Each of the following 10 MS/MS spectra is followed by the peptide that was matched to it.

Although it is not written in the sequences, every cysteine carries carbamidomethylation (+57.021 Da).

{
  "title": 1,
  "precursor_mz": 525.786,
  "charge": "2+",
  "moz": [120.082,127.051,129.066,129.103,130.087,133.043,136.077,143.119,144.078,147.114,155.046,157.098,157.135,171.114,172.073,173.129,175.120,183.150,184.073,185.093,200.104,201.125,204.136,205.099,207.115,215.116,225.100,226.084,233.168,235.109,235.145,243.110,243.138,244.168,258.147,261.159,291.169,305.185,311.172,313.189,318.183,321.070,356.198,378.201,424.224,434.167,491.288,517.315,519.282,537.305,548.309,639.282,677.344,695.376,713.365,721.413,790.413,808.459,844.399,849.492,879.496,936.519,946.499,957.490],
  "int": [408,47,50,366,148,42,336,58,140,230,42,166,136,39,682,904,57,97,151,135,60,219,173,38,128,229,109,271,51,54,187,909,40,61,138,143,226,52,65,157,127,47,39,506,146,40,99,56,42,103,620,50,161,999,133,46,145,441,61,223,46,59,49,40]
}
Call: NGAIFGISSGK
Conf.: very high
Other contenders: none
Modified residues: none
Labelled peaks:
m/z 120.082: Imm-F
m/z 129.066: int. GA
m/z 129.103: y1-H2O
m/z 130.087: y1-NH3
m/z 143.119: int. GI-CO
m/z 144.078: a2
m/z 147.114: y1
m/z 155.046: b2-NH3
m/z 171.114: int. GI
m/z 172.073: b2
m/z 173.129: int. IS-CO
m/z 201.125: int. IS
m/z 204.136: y2
m/z 205.099: int. FG
m/z 215.116: a3
m/z 225.100: b3-H2O
m/z 226.084: b3-NH3
m/z 243.110: b3
m/z 258.147: int. GIS
m/z 291.169: y3
m/z 318.183: int. IFG
m/z 356.198: b4
m/z 378.201: y4
m/z 491.288: y5
m/z 548.309: y6
m/z 695.376: y7
m/z 808.459: y8
m/z 879.496: y9
m/z 936.519: y10

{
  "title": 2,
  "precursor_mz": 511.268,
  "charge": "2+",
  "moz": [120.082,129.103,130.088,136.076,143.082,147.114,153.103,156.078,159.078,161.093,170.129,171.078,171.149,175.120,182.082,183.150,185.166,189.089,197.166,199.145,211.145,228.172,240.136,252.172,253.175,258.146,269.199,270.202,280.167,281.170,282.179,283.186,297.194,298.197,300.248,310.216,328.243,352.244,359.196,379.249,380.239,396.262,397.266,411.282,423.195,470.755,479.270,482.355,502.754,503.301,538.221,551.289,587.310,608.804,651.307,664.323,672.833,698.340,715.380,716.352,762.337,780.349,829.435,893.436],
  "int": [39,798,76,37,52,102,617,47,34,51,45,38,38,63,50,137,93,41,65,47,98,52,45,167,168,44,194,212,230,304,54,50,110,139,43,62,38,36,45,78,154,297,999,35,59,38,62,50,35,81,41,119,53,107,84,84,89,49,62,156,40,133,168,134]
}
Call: KLELDM[+15.9949]EK
Conf.: high
Other contenders: none
Modified residues: oxidation on M6
Labelled peaks:
m/z 129.103: y1-H2O
m/z 130.088: y1-NH3
m/z 147.114: y1
m/z 258.146: y2-H2O
m/z 359.196: y3-CH4SO
m/z 423.195: y3
m/z 479.270: precursor-CH4SO++
m/z 502.754: precursor-NH3++
m/z 538.221: y4
m/z 587.310: y5-CH4SO
m/z 651.307: y5
m/z 716.352: y6-CH4SO
m/z 762.337: y6-H2O
m/z 780.349: y6
m/z 829.435: y7-CH4SO
m/z 893.436: y7

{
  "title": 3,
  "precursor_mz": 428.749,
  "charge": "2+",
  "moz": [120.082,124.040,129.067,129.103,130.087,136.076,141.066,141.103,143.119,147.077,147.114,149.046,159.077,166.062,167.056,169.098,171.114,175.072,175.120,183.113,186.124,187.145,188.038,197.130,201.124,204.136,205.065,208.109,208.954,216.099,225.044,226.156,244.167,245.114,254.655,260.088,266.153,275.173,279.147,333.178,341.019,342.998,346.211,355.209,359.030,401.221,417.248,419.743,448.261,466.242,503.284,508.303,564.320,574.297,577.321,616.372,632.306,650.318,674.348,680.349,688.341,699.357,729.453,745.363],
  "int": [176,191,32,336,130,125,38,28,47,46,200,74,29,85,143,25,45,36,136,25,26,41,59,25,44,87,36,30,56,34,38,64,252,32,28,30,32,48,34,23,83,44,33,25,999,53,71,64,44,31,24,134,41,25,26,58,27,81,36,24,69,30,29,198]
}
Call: QPTLAAAGK
Conf.: high
Other contenders: none
Modified residues: none
Labelled peaks:
m/z 129.103: y1-H2O
m/z 130.087: y1-NH3
m/z 147.114: y1
m/z 186.124: y2-H2O
m/z 204.136: y2
m/z 208.109: b2-H2O
m/z 275.173: y3
m/z 346.211: y4
m/z 417.248: y5
m/z 419.743: precursor-H2O++
m/z 564.320: b6-H2O

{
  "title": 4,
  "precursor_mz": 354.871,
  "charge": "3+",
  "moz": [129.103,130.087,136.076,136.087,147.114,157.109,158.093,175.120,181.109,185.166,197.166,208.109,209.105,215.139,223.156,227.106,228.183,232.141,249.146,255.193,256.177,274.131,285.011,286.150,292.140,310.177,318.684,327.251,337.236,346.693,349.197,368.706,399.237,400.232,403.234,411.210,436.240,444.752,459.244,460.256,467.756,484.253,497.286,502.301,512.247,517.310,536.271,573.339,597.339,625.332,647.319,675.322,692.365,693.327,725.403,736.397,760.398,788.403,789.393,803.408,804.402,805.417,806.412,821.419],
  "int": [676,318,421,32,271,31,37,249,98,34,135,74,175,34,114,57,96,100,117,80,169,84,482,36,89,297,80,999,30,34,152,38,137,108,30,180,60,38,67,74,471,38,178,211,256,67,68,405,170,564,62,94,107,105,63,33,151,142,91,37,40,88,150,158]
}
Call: KIERPEYK
Conf.: very high
Other contenders: none
Modified residues: none
Labelled peaks:
m/z 129.103: y1-H2O
m/z 130.087: y1-NH3
m/z 136.076: Imm-Y
m/z 147.114: y1
m/z 310.177: y2
m/z 346.693: y5++
m/z 349.197: precursor-NH3+++
m/z 368.706: b6-NH3++
m/z 399.237: int. IER
m/z 411.210: y6++
m/z 459.244: y7-NH3++
m/z 467.756: y7++
m/z 512.247: int. ERPE
m/z 536.271: y4
m/z 692.365: y5
m/z 736.397: b6-NH3
m/z 803.408: y6-H2O
m/z 804.402: y6-NH3
m/z 821.419: y6

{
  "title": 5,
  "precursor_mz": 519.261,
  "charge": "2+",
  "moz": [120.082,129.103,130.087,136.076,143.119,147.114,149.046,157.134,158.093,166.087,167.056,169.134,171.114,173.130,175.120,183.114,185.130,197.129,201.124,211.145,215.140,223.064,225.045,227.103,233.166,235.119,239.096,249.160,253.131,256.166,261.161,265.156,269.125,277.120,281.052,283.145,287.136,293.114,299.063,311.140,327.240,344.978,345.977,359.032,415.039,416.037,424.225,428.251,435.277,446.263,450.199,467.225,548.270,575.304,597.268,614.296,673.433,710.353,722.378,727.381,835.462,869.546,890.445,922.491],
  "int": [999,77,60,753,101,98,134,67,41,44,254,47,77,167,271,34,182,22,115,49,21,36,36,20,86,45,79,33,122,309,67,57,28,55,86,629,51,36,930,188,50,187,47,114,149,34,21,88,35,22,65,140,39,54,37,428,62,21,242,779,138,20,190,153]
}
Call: FYLFYER
Conf.: very high
Other contenders: none
Modified residues: none
Labelled peaks:
m/z 120.082: Imm-F
m/z 136.076: Imm-Y
m/z 158.093: y1-NH3
m/z 175.120: y1
m/z 233.166: int. LF-CO
m/z 261.161: int. LF
m/z 283.145: a2
m/z 287.136: y2-NH3
m/z 293.114: int. YE
m/z 311.140: b2
m/z 424.225: b3
m/z 450.199: y3-NH3
m/z 467.225: y3
m/z 597.268: y4-NH3
m/z 614.296: y4
m/z 710.353: y5-NH3
m/z 727.381: y5
m/z 890.445: y6

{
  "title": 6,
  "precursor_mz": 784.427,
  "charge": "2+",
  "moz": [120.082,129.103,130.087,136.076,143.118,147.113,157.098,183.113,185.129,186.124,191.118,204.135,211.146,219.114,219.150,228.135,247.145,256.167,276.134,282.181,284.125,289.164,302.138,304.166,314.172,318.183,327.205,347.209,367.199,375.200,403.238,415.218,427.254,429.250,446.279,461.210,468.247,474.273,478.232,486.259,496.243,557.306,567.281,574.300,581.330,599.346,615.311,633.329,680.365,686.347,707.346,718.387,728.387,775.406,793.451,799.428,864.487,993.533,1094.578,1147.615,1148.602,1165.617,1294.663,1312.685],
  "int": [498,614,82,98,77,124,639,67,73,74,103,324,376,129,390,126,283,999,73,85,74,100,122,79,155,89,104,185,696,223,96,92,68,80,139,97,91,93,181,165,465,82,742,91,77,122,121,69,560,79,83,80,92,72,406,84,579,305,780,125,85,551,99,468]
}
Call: GVVFATEALLAEYGK
Conf.: very high
Other contenders: none
Modified residues: none
Labelled peaks:
m/z 120.082: Imm-F
m/z 129.103: a2
m/z 130.087: y1-NH3
m/z 136.076: Imm-Y
m/z 147.113: y1
m/z 157.098: b2
m/z 185.129: int. AL
m/z 186.124: y2-H2O
m/z 191.118: int. FA-CO
m/z 204.135: y2
m/z 219.114: int. FA
m/z 219.150: int. VF-CO
m/z 247.145: int. VF
m/z 256.167: b3
m/z 284.125: int. ATE-H2O
m/z 302.138: int. ATE
m/z 314.172: int. EAL
m/z 318.183: int. VFA
m/z 367.199: y3
m/z 403.238: b4
m/z 415.218: int. TEAL
m/z 427.254: int. EALL
m/z 446.279: a5
m/z 474.273: b5
m/z 478.232: y4-H2O
m/z 496.243: y4
m/z 557.306: b6-H2O
m/z 567.281: y5
m/z 680.365: y6
m/z 775.406: b8
m/z 793.451: y7
m/z 864.487: y8
m/z 993.533: y9
m/z 1094.578: y10
m/z 1147.615: y11-H2O
m/z 1165.617: y11
m/z 1294.663: y12-H2O
m/z 1312.685: y12

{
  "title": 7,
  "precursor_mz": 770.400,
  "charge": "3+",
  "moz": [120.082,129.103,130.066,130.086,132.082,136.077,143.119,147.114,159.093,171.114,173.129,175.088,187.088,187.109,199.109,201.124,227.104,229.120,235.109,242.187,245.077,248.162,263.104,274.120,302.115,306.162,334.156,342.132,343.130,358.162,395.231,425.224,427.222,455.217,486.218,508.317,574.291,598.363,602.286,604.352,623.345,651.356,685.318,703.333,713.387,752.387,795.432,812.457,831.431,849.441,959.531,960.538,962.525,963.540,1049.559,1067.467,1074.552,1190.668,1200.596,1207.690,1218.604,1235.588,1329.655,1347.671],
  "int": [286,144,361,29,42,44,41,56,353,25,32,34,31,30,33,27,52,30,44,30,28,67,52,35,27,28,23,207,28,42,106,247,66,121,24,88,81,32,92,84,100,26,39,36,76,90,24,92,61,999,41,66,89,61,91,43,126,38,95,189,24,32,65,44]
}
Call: LKENLDVFDWSIPEDLFTK
Conf.: very high
Other contenders: none
Modified residues: none
Labelled peaks:
m/z 120.082: Imm-F
m/z 129.103: y1-H2O
m/z 130.086: y1-NH3
m/z 147.114: y1
m/z 159.093: Imm-W
m/z 173.129: int. SI-CO
m/z 199.109: int. PE-CO
m/z 201.124: int. SI
m/z 227.104: int. PE
m/z 229.120: int. LD
m/z 235.109: int. FD-CO
m/z 242.187: b2
m/z 245.077: int. ED
m/z 248.162: y2
m/z 263.104: int. FD
m/z 274.120: int. WS
m/z 302.115: int. DW
m/z 342.132: int. PED
m/z 358.162: int. EDL
m/z 395.231: y3
m/z 425.224: y7++
m/z 427.222: int. SIPE
m/z 455.217: int. IPED
m/z 508.317: y4
m/z 598.363: b5
m/z 602.286: int. PEDLF
m/z 623.345: y5
m/z 703.333: int. PEDLFT
m/z 713.387: b6
m/z 752.387: y6
m/z 795.432: b7-NH3
m/z 812.457: b7
m/z 831.431: y7-H2O
m/z 849.441: y7
m/z 959.531: b8
m/z 962.525: y8
m/z 1049.559: y9
m/z 1074.552: b9
m/z 1218.604: y10-NH3
m/z 1329.655: b11-H2O
m/z 1347.671: b11

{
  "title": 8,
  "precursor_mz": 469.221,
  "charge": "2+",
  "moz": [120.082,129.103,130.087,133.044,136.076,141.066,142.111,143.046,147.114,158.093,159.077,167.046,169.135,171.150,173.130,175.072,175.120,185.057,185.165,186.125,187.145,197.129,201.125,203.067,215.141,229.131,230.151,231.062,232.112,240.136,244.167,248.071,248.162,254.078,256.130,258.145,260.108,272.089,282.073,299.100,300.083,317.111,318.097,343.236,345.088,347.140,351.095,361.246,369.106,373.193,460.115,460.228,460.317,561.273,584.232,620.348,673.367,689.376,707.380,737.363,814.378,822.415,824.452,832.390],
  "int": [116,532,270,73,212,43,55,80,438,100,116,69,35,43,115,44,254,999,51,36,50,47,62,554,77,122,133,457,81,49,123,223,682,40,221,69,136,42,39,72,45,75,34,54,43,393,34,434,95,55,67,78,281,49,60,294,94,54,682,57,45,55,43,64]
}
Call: DDSCVITK
Conf.: very high
Other contenders: none
Modified residues: only the fixed ones
Labelled peaks:
m/z 129.103: y1-H2O
m/z 130.087: y1-NH3
m/z 133.044: Imm-C(cam)
m/z 147.114: y1
m/z 187.145: int. IT-CO
m/z 197.129: int. IT-H2O
m/z 203.067: a2
m/z 215.141: int. IT
m/z 230.151: y2-H2O
m/z 231.062: b2
m/z 232.112: int. CV-CO
m/z 248.071: int. SC
m/z 248.162: y2
m/z 260.108: int. CV
m/z 300.083: b3-H2O
m/z 318.097: b3
m/z 343.236: y3-H2O
m/z 347.140: int. SCV
m/z 361.246: y3
m/z 373.193: int. CVI
m/z 460.115: b4-H2O
m/z 460.228: int. SCVI
m/z 460.317: y4
m/z 620.348: y5
m/z 689.376: y6-H2O
m/z 707.380: y6
m/z 822.415: y7

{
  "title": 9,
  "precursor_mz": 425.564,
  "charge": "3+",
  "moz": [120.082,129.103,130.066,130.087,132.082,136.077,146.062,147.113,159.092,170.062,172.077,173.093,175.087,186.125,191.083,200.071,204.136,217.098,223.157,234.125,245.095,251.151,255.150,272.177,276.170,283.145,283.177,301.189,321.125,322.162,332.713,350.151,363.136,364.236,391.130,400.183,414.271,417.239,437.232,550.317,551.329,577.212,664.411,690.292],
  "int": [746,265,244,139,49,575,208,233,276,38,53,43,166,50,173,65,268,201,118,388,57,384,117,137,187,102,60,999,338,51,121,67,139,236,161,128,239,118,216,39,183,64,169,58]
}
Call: NFYWLHLPGK
Conf.: very high
Other contenders: none
Modified residues: none
Labelled peaks:
m/z 120.082: Imm-F
m/z 129.103: y1-H2O
m/z 130.087: y1-NH3
m/z 136.077: Imm-Y
m/z 147.113: y1
m/z 159.092: Imm-W
m/z 186.125: y2-H2O
m/z 204.136: y2
m/z 223.157: int. LH-CO
m/z 234.125: a2
m/z 245.095: b2-NH3
m/z 251.151: int. LH
m/z 276.170: y5++
m/z 283.177: y3-H2O
m/z 301.189: y3
m/z 332.713: y6++
m/z 350.151: int. YW
m/z 364.236: int. LHL
m/z 414.271: y4
m/z 417.239: y7-NH3++
m/z 437.232: int. WLH
m/z 550.317: int. WLHL
m/z 551.329: y5
m/z 664.411: y6

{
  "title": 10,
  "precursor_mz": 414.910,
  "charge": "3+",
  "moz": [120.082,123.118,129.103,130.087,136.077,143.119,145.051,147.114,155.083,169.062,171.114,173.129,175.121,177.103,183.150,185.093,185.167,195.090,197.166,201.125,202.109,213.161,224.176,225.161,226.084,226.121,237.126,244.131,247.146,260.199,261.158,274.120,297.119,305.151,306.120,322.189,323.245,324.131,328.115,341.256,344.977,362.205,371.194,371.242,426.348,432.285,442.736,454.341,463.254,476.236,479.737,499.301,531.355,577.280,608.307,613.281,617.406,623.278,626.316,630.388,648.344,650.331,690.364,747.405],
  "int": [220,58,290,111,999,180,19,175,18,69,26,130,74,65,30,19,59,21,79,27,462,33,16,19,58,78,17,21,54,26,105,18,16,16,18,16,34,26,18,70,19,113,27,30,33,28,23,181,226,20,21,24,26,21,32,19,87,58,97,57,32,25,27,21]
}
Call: KLVLYYTTNK
Conf.: very high
Other contenders: none
Modified residues: none
Labelled peaks:
m/z 129.103: y1-H2O
m/z 130.087: y1-NH3
m/z 136.077: Imm-Y
m/z 147.114: y1
m/z 185.167: int. LV-CO
m/z 213.161: int. LV
m/z 224.176: b2-H2O
m/z 225.161: b2-NH3
m/z 244.131: y2-NH3
m/z 261.158: y2
m/z 305.151: y5-NH3++
m/z 323.245: b3-H2O
m/z 341.256: b3
m/z 362.205: y3
m/z 426.348: a4
m/z 442.736: y7-H2O++
m/z 454.341: b4
m/z 463.254: y4
m/z 608.307: y5-H2O
m/z 617.406: b5
m/z 626.316: y5

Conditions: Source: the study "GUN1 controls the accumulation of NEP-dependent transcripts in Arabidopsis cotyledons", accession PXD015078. Sample species: Arabidopsis thaliana. Digestion protease: trypsin. Measurements were performed with Q Exactive as the instrument.